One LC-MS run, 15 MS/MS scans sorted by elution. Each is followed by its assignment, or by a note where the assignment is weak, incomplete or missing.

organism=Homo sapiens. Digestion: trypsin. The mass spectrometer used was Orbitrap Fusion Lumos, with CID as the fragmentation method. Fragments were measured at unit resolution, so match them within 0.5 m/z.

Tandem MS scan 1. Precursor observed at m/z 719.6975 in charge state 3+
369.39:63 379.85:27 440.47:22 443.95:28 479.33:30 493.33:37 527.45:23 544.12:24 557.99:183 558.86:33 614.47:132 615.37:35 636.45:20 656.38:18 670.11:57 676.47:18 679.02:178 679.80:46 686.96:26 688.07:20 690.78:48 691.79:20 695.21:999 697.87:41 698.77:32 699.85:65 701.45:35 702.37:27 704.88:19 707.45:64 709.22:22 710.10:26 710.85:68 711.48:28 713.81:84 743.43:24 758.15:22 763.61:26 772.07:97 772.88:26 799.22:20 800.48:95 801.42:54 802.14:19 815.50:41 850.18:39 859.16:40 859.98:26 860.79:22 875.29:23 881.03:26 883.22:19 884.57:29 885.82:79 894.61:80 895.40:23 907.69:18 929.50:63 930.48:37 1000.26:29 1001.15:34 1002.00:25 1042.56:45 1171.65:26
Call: (tmt)-RDQEQVELEGESSAPPR selected as M+1
Reliability: 99%
Molecular formula: C86[13C]4H147N26[15N]O34
Species: Homo sapiens
Assignments:
369.39 → y3
440.47 → y4
527.45 → y5
743.43 → y7
800.48 → y8
929.50 → y9
1042.56 → y10
1171.65 → y11
557.99 → b7++
679.02 → b9++
707.45 → b10++
772.07 → b11++
815.50 → b12++
859.16 → b13++
894.61 → b14++
614.47 → y6 or b8++
713.81 → precursor-H2O+++
801.42 → y8 isotope
930.48 → y9 isotope

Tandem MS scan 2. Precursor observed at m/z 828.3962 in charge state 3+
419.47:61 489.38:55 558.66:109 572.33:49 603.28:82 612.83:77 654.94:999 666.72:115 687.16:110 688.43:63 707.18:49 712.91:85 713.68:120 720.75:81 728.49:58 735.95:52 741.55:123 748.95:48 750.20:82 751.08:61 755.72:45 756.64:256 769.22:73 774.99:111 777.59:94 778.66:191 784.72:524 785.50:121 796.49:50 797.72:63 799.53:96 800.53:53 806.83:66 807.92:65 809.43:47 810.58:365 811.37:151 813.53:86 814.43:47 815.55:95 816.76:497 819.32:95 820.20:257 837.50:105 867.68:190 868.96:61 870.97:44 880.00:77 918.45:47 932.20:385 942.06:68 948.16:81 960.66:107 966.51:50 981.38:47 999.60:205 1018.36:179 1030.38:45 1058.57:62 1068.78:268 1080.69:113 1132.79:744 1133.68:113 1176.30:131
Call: (tmt)-NEVN(deam)GTSEDIK(tmt)SEGDTQSN
Reliability: 55%
Assignments:
750.20 → y7
572.33 → b3
687.16 → b4
867.68 → b12++
960.66 → b14++
1018.36 → b15++
1068.78 → b16++
1132.79 → b17++
820.20 → y13++ or y8-NH3
932.20 → b7 or b13++
1176.30 → b9 or b18++

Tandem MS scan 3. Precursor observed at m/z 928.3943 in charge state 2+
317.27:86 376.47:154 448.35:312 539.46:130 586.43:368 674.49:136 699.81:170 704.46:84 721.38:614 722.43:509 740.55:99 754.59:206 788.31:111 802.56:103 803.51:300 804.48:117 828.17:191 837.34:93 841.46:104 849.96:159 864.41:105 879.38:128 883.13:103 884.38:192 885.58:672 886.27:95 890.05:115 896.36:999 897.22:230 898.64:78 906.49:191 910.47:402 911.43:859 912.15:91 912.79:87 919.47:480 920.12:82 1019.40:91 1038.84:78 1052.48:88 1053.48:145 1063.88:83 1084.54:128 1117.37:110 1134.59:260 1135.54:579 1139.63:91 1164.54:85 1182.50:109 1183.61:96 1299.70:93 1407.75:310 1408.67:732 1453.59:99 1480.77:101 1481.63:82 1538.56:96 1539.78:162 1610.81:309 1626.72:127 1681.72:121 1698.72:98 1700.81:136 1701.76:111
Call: (tmt)-SMPEESEDC(cam)WEAR selected as M+1
Reliability: 99%
Molecular formula: C73[13C]4H116N19[15N]O29S2
Species: Homo sapiens
Assignments:
721.38 → y5
1052.48 → y8
1407.75 → y11
1538.56 → y12
317.27 → b1
448.35 → b2
674.49 → b4
803.51 → b5
1019.40 → b7
1134.59 → b8
1480.77 → b10
1164.54 → y9-NH3
704.46 → y11++ or y5-NH3
804.48 → b5 isotope
1481.63 → b10 isotope

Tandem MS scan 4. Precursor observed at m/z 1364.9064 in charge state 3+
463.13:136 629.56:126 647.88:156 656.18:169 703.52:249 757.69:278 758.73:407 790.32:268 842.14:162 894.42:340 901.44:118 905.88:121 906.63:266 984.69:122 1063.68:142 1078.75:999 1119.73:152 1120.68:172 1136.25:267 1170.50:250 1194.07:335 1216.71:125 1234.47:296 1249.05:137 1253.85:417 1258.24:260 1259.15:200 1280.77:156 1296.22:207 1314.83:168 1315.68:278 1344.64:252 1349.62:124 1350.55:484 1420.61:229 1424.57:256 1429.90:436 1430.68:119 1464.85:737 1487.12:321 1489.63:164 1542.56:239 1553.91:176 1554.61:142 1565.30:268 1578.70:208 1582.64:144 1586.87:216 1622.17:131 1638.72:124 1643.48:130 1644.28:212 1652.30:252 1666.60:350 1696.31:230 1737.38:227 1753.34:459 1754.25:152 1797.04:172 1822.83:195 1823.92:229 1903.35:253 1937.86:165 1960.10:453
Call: (tmt)-TVAQQ(deam)HDEDGIEEEDDDDDEIDDDDTISDWNLR
Reliability: 40%
Not ruled out: (tmt)-TVAQQHDEDGIEEEDDDDDEIDDDDTISDWNLR selected as M+1 [10%]; (tmt)-TVAQ(deam)QHDEDGIEEEDDDDDEIDDDDTISDWNLR [10%]
Assignments, taking the likeliest candidate:
703.52 → y5
790.32 → y6
1119.73 → y9
1234.47 → y10
1349.62 → y11
1464.85 → y12
1542.56 → y26++
1797.04 → y30++
656.18 → b10++
1424.57 → b11
842.14 → b13++
906.63 → b14++
1078.75 → b17++
1136.25 → b18++
1194.07 → b19++
1314.83 → b21++
1429.90 → b23++
1652.30 → b27++
1753.34 → b29++
1903.35 → b31++
1960.10 → b32++

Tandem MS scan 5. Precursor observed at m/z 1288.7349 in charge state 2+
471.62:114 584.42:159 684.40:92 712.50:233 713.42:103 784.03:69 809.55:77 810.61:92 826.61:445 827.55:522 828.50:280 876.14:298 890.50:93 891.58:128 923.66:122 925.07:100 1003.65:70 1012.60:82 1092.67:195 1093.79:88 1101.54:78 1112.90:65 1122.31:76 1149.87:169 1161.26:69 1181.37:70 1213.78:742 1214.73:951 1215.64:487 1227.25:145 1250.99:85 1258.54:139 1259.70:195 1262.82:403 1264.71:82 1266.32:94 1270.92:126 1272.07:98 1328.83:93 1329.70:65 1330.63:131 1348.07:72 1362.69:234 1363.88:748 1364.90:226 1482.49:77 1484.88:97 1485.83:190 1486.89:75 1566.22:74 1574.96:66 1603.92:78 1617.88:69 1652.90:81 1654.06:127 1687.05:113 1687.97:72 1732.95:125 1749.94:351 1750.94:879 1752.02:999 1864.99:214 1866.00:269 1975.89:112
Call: (tmt)-QLLQN(deam)PPAGVDPIIWEQAK(tmt)
Reliability: 85%
Molecular formula: C113[13C]8H192N26[15N]2O33
Species: Homo sapiens
Assignments:
890.50 → y5
1213.78 → y8
1328.83 → y9
1484.88 → y11
1652.90 → y13
1749.94 → y14
1864.99 → y15
584.42 → b3
712.50 → b4
827.55 → b5
1092.67 → b8
1363.88 → b11
1687.05 → b14
1732.95 → y14-NH3
809.55 → b5-H2O
810.61 → b5-NH3
684.40 → a4
713.42 → b4 isotope
828.50 → b5 isotope
1093.79 → b8 isotope
1329.70 → y9 isotope
1364.90 → b11 isotope
1687.97 → b14 isotope
1866.00 → y15 isotope

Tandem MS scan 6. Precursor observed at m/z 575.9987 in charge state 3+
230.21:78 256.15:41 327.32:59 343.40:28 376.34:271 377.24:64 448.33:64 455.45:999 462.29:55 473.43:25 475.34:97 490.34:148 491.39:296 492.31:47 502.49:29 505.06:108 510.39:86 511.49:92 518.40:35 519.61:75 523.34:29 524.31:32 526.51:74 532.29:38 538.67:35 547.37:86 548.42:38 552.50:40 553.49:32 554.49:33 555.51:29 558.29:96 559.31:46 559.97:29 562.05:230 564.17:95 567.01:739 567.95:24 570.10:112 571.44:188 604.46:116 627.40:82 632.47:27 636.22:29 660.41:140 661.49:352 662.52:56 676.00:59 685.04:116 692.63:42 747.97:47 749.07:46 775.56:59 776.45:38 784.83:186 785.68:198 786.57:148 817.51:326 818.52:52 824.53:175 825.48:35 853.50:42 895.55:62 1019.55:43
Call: not identified

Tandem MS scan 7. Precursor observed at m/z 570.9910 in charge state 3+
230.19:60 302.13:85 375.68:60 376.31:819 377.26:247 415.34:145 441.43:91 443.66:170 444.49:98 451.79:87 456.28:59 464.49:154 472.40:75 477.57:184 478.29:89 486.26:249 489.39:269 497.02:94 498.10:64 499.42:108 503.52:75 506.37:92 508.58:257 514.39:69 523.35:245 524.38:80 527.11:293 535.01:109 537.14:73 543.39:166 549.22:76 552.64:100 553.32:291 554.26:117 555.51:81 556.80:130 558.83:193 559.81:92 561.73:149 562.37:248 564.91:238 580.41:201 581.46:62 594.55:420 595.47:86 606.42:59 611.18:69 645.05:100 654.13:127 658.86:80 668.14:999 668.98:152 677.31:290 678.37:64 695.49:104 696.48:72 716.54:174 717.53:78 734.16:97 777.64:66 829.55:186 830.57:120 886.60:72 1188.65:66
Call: (tmt)-MILELGEDGFK(tmt) selected as M+1
Reliability: 99%
Molecular formula: C72[13C]8H130N14[15N]2O22S
Species: Homo sapiens
Assignments:
376.31 → y1
523.35 → y2
580.41 → y3
695.49 → y4
441.43 → y6++
716.54 → b4
829.55 → b5
415.34 → b5++
886.60 → b6
443.66 → b6++
508.58 → b7++
594.55 → b9++
668.14 → b10++
506.37 → y2-NH3
553.32 → y8-H2O++
456.28 → b2-H2O
499.42 → b7-H2O++
556.80 → b8-H2O++
658.86 → b10-H2O++
562.37 → y8++ or y3-H2O
564.91 → precursor-H2O+++
377.26 → y1 isotope
524.38 → y2 isotope
581.46 → y3 isotope
717.53 → b4 isotope
830.57 → b5 isotope

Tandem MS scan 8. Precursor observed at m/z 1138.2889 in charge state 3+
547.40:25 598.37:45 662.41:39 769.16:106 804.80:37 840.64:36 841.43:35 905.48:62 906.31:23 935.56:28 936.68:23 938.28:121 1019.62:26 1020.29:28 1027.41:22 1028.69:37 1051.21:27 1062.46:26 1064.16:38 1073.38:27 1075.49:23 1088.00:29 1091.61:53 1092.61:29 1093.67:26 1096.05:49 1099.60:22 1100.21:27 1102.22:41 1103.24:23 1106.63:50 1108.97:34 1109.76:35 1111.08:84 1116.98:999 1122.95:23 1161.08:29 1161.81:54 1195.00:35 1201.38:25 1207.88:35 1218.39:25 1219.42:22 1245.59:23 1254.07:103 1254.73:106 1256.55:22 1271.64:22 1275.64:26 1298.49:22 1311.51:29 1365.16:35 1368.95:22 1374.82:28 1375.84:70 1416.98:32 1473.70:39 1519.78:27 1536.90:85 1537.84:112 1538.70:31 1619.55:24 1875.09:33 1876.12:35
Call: (tmt)-M(ox)AVDQDWPSVYPVAAPFK(tmt)PSAVPLPVR selected as M+1
Reliability: 90%
Molecular formula: C154[13C]8H249N35[15N]2O41S
Species: Homo sapiens
Assignments:
935.56 → y9
1536.90 → y12
769.16 → y12++
804.80 → y13++
938.28 → y16++
1019.62 → y17++
1254.07 → y21++
1375.84 → y23++
547.40 → b3
662.41 → b4
905.48 → b6
1091.61 → b7
1275.64 → b9
1374.82 → b10
1537.84 → b11
1619.55 → b26++
1519.78 → b11-H2O
906.31 → b6 isotope
1092.61 → b7 isotope
1538.70 → b11 isotope

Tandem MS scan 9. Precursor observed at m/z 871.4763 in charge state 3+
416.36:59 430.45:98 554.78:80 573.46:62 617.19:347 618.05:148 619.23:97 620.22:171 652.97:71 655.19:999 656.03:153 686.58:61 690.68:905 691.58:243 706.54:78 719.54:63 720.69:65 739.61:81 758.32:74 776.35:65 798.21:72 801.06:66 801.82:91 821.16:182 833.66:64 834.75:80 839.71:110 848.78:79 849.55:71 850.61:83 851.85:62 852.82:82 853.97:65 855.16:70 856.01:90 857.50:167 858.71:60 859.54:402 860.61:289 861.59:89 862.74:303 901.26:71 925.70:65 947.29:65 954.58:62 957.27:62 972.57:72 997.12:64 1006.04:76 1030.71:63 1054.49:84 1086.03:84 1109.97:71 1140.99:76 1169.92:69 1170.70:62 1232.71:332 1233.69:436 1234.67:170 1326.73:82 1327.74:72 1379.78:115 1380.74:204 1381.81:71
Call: (tmt)-WHLLSELEAAPYLPQEEK(tmt) selected as M+1
Reliability: 99%
Molecular formula: C116[13C]8H189N25[15N]2O34
Species: Homo sapiens
Assignments:
859.54 → y5
430.45 → y5++
972.57 → y6
1232.71 → y8
617.19 → y8++
416.36 → b1
655.19 → b9++
1379.78 → b10
690.68 → b10++
925.70 → b14++
1054.49 → b16++
954.58 → y6-H2O

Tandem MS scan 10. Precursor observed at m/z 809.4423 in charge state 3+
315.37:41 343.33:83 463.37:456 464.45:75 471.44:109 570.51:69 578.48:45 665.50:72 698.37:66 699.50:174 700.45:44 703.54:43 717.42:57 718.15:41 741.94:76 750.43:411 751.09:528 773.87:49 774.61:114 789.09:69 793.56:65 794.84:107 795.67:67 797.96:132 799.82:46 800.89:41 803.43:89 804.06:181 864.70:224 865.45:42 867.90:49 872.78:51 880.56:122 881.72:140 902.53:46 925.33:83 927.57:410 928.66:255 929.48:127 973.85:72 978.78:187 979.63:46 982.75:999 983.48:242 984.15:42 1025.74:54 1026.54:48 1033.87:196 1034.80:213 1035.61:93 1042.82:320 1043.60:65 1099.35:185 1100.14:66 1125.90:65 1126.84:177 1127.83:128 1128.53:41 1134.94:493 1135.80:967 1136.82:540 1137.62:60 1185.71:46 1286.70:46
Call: not identified

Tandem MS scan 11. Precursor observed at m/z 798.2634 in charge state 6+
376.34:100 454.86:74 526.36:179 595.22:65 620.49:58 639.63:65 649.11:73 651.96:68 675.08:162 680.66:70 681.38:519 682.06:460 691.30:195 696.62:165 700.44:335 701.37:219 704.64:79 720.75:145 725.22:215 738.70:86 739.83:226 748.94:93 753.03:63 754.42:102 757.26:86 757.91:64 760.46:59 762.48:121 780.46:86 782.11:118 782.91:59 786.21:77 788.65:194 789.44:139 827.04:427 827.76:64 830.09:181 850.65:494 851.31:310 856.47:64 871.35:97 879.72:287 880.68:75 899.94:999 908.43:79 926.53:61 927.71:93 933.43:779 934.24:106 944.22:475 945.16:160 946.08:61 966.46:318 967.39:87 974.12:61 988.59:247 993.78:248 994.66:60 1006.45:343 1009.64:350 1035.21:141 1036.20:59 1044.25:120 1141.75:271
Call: (tmt)-FENAAAGNK(tmt)PEAVEVTFADFDGVLYHISNPNGDK(tmt)TK(tmt) selected as M+2
Reliability: 50%
Not ruled out: (tmt)-FENAAAGNK(tmt)PEAVEVTFADFDGVLYHISNPN(deam)GDK(tmt)TK(tmt) selected as M+1 [35%]
The 1 Da shift has two readings: isotope or deamidation.
Species: Homo sapiens
Assignments, taking the likeliest candidate:
376.34 → y1
1006.45 → y5
827.04 → y18+++
850.65 → y19+++
899.94 → y20+++
933.43 → y21+++
966.46 → y22+++
1009.64 → y23+++
620.49 → b3
691.30 → b4
762.48 → b5
681.38 → b9++
830.09 → b12++
879.72 → b13++
944.22 → b14++
993.78 → b15++
1044.25 → b16++
988.59 → y5-H2O

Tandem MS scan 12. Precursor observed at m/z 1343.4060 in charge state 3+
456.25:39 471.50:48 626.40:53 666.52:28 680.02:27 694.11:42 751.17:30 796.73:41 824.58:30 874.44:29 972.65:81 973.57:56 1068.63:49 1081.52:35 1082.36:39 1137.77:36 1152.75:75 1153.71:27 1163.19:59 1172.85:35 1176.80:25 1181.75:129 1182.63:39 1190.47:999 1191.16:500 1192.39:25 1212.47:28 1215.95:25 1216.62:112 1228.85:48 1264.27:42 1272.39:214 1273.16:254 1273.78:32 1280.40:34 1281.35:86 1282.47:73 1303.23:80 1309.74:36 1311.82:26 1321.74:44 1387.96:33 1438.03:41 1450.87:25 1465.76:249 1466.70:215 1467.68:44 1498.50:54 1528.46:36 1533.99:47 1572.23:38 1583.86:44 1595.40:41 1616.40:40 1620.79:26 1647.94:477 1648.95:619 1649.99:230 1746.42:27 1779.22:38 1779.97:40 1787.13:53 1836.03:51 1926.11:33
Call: (tmt)-LQPPPPLPFGLGGFPPPPGVSPAEAAGVGEGLGLGLPSPR selected as M+2
Reliability: 90%
Molecular formula: C186[13C]4H294N45[15N]O50
Species: Homo sapiens
Assignments:
456.25 → y4
1152.75 → y12
1450.87 → y16
1190.47 → y26++
471.50 → b2
972.65 → b7
1216.62 → b9
1273.78 → b10
1647.94 → b14
1438.03 → b28++
973.57 → b7 isotope
1153.71 → y12 isotope

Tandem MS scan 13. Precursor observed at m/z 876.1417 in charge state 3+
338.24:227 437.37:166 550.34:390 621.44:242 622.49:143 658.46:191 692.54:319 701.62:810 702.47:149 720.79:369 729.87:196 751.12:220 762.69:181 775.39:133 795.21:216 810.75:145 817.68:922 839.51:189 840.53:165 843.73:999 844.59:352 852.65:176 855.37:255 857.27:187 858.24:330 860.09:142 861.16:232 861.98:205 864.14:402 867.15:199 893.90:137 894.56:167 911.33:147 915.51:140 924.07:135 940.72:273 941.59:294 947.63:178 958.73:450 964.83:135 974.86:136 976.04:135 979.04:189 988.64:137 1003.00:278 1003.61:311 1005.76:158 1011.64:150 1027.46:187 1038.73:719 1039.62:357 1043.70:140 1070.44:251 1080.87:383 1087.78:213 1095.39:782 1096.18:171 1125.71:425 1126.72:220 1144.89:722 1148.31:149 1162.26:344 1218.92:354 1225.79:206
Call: (tmt)-TDIVAGSTIDQAVNATFAALVYR selected as M+1
Reliability: 99%
Molecular formula: C114[13C]4H190N29[15N]O37
Species: Homo sapiens
Assignments:
338.24 → y2
437.37 → y3
550.34 → y4
621.44 → y5
692.54 → y6
839.51 → y7
1011.64 → y9
1125.71 → y10
1148.31 → y22++
658.46 → b4
1087.78 → b9
701.62 → b12++
751.12 → b13++
843.73 → b15++
1038.73 → b19++
1095.39 → b20++
1144.89 → b21++
958.73 → b17-H2O++
940.72 → y8 or y18-NH3++
1126.72 → y10 isotope

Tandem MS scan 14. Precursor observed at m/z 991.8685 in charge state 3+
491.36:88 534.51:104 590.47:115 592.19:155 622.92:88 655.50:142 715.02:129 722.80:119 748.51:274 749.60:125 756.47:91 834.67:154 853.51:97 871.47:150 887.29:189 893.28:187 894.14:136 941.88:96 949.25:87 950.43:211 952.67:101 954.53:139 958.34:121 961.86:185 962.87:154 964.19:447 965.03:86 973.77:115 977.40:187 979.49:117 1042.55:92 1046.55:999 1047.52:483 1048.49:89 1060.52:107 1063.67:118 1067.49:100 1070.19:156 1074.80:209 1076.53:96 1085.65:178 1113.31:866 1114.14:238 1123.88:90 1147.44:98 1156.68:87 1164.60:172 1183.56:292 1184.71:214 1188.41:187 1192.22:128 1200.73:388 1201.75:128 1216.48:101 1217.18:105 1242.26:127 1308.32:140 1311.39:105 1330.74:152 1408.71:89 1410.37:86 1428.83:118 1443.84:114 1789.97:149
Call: (tmt)-QALLSETLDLSELFHPDTFLNALR selected as M+1
Reliability: 99%
Molecular formula: C132[13C]4H215N32[15N]O41
Species: Homo sapiens
Assignments:
1046.55 → y9
1183.56 → y10
1330.74 → y11
1443.84 → y12
887.29 → y15++
1216.48 → y21++
1308.32 → y23++
655.50 → b4
871.47 → b6
1085.65 → b8
1200.73 → b9
1789.97 → b14
964.19 → b15++
1070.19 → b17++
1042.55 → y18-H2O++
853.51 → b6-H2O
954.53 → b7-H2O
756.47 → b12-H2O++
1047.52 → y9 isotope
1184.71 → y10 isotope
1201.75 → b9 isotope

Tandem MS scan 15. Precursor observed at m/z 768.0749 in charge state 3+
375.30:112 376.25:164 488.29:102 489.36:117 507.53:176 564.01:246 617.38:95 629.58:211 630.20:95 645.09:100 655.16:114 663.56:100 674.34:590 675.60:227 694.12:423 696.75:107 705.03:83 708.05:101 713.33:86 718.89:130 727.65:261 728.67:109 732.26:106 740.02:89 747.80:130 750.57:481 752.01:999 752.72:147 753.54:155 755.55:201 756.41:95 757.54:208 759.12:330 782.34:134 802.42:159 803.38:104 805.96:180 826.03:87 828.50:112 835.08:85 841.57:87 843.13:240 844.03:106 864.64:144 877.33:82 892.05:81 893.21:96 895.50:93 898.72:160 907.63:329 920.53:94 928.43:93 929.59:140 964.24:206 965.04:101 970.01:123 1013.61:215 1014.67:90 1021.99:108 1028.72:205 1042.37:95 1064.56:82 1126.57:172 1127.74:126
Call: (tmt)-AGGLAEWVLMELQGEIEAR selected as M+1
Reliability: 99%
Molecular formula: C99[13C]4H166N25[15N]O31S
Species: Homo sapiens
Assignments:
375.30 → y3
488.29 → y4
617.38 → y5
674.34 → y6
802.42 → y7
645.09 → y11++
1013.61 → b8
1126.57 → b9
564.01 → b9++
629.58 → b10++
694.12 → b11++
750.57 → b12++
907.63 → b15++
1028.72 → b17++
843.13 → b14++ or y14-H2O++
803.38 → y7 isotope
1014.67 → b8 isotope
1127.74 → b9 isotope